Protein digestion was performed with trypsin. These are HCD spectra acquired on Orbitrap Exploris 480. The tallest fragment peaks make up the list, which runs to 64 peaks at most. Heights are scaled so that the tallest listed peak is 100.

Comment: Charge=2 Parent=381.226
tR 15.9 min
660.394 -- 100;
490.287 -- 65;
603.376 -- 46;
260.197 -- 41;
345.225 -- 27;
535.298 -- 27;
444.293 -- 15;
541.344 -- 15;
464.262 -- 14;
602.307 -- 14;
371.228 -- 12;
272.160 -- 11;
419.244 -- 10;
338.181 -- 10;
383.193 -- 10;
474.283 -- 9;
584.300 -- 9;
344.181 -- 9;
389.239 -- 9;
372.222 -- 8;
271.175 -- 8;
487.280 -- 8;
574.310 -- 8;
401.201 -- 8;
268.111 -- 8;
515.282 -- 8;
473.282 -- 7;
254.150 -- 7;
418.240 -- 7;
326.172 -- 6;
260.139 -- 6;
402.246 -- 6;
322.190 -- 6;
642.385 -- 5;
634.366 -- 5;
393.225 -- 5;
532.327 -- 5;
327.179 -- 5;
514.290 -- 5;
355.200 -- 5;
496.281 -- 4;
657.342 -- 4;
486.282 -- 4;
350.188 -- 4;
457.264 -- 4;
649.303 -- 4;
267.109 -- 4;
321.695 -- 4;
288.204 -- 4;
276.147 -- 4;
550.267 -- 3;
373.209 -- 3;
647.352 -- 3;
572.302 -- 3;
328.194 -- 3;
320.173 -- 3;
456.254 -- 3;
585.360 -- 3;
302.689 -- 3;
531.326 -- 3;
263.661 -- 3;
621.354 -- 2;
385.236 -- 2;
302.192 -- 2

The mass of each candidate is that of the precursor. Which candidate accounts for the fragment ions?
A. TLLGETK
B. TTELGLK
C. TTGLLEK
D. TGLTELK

Choose D, TGLTELK. Matched fragment ions of the b and y series: 2 for A, 2 for B, 3 for C and 8 for D.

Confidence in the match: fairly confident, 90%
Marked peaks: {"254.150": "b3-H2O", "260.197": "y2", "272.160": "b3", "302.192": "y5²⁺", "321.695": "y6-H2O²⁺", "322.190": "y6-NH3²⁺", "326.172": "internal LTE-H2O", "344.181": "internal LTE", "355.200": "b4-H2O", "371.228": "y3-H2O", "372.222": "precursor-H2O²⁺", "373.209": "b4", "389.239": "y3", "401.201": "internal GLTE", "457.264": "internal LTEL", "490.287": "y4", "585.360": "y5-H2O", "603.376": "y5", "642.385": "y6-H2O", "660.394": "y6"}
Likely also present: LRGGMSPVIGR [z=3] - y3 345.225, y4 444.293, y5 541.344, b6 602.307